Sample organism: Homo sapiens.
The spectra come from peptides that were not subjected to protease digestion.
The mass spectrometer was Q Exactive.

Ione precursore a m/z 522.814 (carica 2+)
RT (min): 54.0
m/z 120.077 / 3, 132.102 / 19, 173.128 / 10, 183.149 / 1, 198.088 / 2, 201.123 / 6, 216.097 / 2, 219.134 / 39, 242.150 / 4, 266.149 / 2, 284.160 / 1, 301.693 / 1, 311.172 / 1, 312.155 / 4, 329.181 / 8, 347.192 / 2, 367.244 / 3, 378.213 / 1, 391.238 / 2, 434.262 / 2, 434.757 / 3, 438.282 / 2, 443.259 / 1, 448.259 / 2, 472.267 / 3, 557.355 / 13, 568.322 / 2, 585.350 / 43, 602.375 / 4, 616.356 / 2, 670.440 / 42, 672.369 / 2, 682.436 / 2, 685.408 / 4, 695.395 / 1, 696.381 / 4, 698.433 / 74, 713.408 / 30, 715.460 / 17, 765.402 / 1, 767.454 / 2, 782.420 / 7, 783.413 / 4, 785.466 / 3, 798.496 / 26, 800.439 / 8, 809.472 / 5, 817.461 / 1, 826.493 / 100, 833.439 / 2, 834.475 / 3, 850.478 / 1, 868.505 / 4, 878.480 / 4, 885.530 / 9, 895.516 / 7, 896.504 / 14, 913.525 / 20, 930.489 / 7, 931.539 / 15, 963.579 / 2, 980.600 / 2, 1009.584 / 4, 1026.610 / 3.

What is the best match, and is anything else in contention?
{"LPRAFLQSL": "confident, 99%"}

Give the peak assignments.
132.10 is y1; 183.15 is a2; 198.09 is internal-QS-H2O; 201.12 is y2-H2O; 216.10 is internal-QS; 219.13 is y2; 242.15 is internal-LQ; 329.18 is y3-H2O; 347.19 is y3; 367.24 is b3; 438.28 is b4; 448.26 is b8-H2O^2+; 472.27 is internal-PRAF; 557.36 is a5; 568.32 is b5-NH3; 585.35 is b5; 670.44 is a6; 698.43 is b6; 713.41 is internal-PRAFLQ; 798.50 is a7; 809.47 is b7-NH3; 817.46 is y7-NH3; 826.49 is b7; 834.48 is y7; 885.53 is a8; 895.52 is b8-H2O; 896.50 is b8-NH3; 913.53 is b8; 931.54 is y8

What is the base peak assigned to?
The signal at m/z 826.493 is annotated b7: the first 7 residues (LPRAFLQ), charge 1+.

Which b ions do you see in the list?
b3, b4, b5, b6, b7 and b8.

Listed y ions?
y1, y2, y3, y7 and y8.

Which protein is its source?
Suppressor APC domain-containing protein 2 (SAPCD2, Q86UD0), residues 24 to 32.